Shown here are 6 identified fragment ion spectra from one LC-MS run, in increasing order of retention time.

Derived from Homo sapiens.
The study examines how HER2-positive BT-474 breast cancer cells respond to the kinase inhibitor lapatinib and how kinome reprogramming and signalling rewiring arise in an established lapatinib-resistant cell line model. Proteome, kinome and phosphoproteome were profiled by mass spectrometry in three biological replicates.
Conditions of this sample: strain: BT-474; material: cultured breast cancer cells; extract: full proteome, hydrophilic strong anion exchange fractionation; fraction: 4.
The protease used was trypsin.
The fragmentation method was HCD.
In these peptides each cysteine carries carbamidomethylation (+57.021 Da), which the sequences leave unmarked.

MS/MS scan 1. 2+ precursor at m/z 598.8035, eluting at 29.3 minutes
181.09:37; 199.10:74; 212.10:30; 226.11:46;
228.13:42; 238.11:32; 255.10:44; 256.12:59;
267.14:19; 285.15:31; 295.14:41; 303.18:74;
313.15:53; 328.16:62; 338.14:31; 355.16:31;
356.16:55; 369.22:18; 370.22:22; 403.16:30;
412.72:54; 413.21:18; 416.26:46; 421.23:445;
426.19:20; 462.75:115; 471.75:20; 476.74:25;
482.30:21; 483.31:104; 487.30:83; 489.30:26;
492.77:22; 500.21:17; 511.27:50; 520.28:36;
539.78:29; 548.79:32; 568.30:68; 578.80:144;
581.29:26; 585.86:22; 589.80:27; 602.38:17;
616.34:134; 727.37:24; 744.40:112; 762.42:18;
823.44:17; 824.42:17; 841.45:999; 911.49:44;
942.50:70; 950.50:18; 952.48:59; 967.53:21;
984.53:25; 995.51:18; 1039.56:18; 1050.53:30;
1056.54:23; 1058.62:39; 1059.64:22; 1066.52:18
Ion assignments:
303.18  y2 +QR
416.26  y3 +I
487.30  y4 +A
616.34  y5 +E
744.40  y6 +Q
841.45  y7 +P
421.23  y7++
942.50  y8 +T
1039.56  y9 +P
520.28  y9++
548.79  y10++ +G
356.16  b4
727.37  y6-NH3
823.44  y7-H2O
824.42  y7-NH3
412.72  y7-NH3++
462.75  y8-H2O++
511.27  y9-H2O++
539.78  y10-H2O++
338.14  b4-H2O
328.16  a4
589.80  parent-H2O++
355.16  internal PQE
Ranked matches:
1. [Carbamyl]-GGPTPQEAIQR (confidence 99%)
Calculated mass: 1195.5945 Da; Stretches of unproven order: Q10-R11

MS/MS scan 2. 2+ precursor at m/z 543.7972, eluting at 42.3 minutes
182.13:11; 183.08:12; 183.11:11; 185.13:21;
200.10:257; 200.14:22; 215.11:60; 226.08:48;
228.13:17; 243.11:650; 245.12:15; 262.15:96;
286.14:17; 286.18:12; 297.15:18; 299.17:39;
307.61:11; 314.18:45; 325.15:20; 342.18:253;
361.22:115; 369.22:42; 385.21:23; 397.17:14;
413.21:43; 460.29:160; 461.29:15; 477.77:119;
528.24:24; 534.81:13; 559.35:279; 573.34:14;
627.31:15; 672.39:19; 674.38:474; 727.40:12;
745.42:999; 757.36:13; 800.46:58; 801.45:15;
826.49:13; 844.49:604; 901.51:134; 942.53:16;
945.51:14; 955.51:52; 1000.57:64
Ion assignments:
262.15  y2 +SR
361.22  y3 +V
460.29  y4 +V
559.35  y5 +V
674.38  y6 +D
745.42  y7 +A
844.49  y8 +V
243.11  b2 +[Carbamyl]-AQ
342.18  b3 +V
413.21  b4 +A
528.24  b5 +D
627.31  b6 +V
245.12  y2-NH3
727.40  y7-H2O
955.51  y9-NH3
477.77  y9-H2O++
226.08  b2-NH3
325.15  b3-NH3
215.11  a2
314.18  a3
200.14  internal QV-CO
228.13  internal QV
286.14  internal VAD
286.18  internal VVS
299.17  internal QVA
385.21  internal VADV
Ranked matches:
1. [Carbamyl]-AQVADVVVSR (confidence 99%)
Calculated mass: 1085.5829 Da; Stretches of unproven order: A1-Q2, S9-R10

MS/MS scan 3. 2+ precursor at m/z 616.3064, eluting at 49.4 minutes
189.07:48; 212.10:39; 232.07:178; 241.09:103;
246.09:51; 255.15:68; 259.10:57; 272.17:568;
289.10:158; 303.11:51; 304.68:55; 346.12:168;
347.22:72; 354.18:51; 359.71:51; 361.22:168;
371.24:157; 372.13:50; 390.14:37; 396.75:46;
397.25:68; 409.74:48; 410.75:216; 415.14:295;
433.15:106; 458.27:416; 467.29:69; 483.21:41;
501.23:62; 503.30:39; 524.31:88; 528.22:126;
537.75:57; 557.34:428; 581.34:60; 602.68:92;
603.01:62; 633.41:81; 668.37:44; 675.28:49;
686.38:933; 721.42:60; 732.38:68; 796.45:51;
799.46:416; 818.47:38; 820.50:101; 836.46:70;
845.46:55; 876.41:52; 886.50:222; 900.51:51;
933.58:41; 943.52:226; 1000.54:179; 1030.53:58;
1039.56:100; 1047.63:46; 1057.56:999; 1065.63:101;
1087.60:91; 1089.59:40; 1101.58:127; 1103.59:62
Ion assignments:
272.17  y2 +PR
371.24  y3 +V
458.27  y4 +S
557.34  y5 +V
686.38  y6 +E
799.46  y7 +I
886.50  y8 +S
943.52  y9 +G
1000.54  y10 +G
1057.56  y11 +G
232.07  b2 +[Carbamyl]-MG
289.10  b3 +G
346.12  b4 +G
433.15  b5 +S
675.28  b7 +IE
255.15  y2-NH3
668.37  y6-H2O
1039.56  y11-H2O
415.14  b5-H2O
528.22  b6-H2O
259.10  internal GGGS
Ranked matches:
1. [Carbamyl]-MGGGSIEVSVPR (confidence 99%)
Calculated mass: 1230.6027 Da; Stretches of unproven order: P11-R12

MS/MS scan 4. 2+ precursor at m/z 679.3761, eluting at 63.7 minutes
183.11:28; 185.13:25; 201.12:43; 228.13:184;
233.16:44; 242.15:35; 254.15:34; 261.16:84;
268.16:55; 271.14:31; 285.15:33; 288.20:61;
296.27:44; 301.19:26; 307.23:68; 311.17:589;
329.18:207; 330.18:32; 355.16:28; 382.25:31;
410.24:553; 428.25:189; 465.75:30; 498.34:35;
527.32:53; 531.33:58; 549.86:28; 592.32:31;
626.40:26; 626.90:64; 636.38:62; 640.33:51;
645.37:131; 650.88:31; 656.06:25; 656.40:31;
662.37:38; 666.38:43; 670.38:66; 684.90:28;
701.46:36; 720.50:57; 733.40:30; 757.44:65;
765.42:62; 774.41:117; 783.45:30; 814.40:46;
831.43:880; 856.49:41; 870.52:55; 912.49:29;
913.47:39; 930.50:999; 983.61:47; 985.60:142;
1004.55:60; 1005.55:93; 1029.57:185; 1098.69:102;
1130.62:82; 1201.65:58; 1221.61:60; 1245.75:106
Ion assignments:
288.20  y2 +LR
531.33  y5 +GSV
645.37  y6 +N
774.41  y7 +E
831.43  y8 +G
930.50  y9 +V
465.75  y9++
1029.57  y10 +V
1130.62  y11 +T
1201.65  y12 +A
228.13  b2 +[Carbamyl]-LA
329.18  b3 +T
428.25  b4 +V
527.32  b5 +V
814.40  y8-NH3
912.49  y9-H2O
913.47  y9-NH3
592.32  y12-H2O++
311.17  b3-H2O
410.24  b4-H2O
301.19  a3
183.11  internal TV-H2O
201.12  internal TV
Ranked matches:
1. [Carbamyl]-LATVVGENGSVLR (confidence 99%)
Calculated mass: 1356.7361 Da; Stretches of unproven order: G9-V11, L12-R13

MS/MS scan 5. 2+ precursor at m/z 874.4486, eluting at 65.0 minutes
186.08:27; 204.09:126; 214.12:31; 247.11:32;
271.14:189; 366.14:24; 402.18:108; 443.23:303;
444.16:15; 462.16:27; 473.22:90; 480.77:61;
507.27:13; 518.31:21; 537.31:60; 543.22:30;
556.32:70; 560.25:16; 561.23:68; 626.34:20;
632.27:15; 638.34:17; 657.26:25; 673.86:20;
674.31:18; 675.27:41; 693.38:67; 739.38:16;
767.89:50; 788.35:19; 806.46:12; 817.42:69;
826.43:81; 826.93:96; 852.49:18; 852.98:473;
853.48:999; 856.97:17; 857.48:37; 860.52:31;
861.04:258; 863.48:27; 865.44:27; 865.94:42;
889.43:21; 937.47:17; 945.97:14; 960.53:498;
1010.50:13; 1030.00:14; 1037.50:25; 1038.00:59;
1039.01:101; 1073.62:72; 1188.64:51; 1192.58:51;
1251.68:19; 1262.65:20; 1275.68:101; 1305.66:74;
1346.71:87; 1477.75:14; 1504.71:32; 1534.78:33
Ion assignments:
443.23  y5
556.32  y6 +L
693.38  y7 +H
806.46  y8 +L
863.48  y9 +G
960.53  y10 +P
480.77  y10++
1073.62  y11 +I
537.31  y11++
1188.64  y12 +D
1275.68  y13 +S
638.34  y13++
1346.71  y14 +A
673.86  y14++
1477.75  y15 +M
739.38  y15++
1534.78  y16 +G
767.89  y16++
817.42  y17++ +V
214.12  b2 +[Carbamyl]-AV
271.14  b3 +G
402.18  b4 +M
473.22  b5 +A
560.25  b6 +S
675.27  b7 +D
788.35  b8 +I
1192.58  b12
1305.66  b13 +L
657.26  b7-H2O
1037.50  b11-H2O
865.44  parent-H2O++
865.94  parent-NH3++
518.31  internal PGLHL
Ranked matches:
1. [Carbamyl]-AVGMASDIPGLHLPGGGR (confidence 99%)
Calculated mass: 1746.8835 Da; Stretches of unproven order: P14-R18

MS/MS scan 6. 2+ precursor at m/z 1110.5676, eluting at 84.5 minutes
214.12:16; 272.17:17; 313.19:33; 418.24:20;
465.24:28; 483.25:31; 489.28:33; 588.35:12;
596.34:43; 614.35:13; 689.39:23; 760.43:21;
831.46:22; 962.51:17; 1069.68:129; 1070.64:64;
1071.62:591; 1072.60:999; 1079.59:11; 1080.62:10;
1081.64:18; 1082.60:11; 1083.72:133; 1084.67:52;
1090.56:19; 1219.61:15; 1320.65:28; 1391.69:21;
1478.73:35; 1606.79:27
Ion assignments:
418.24  y4
489.28  y5 +A
588.35  y6 +V
689.39  y7 +T
760.43  y8 +A
831.46  y9 +A
962.51  y10 +M
1090.56  y11 +Q
1219.61  y12 +E
1320.65  y13 +T
1391.69  y14 +A
1478.73  y15 +S
1606.79  y16 +Q
214.12  b2 +[Carbamyl]-GL
313.19  b3 +V
614.35  b6 +STL
483.25  b5-H2O
596.34  b6-H2O
Ranked matches:
1. [Carbamyl]-GLVSTLQSATEQMAATVAGSVR (confidence 99%)
Calculated mass: 2219.1216 Da; Stretches of unproven order: G1-L2, S4-L6, G19-R22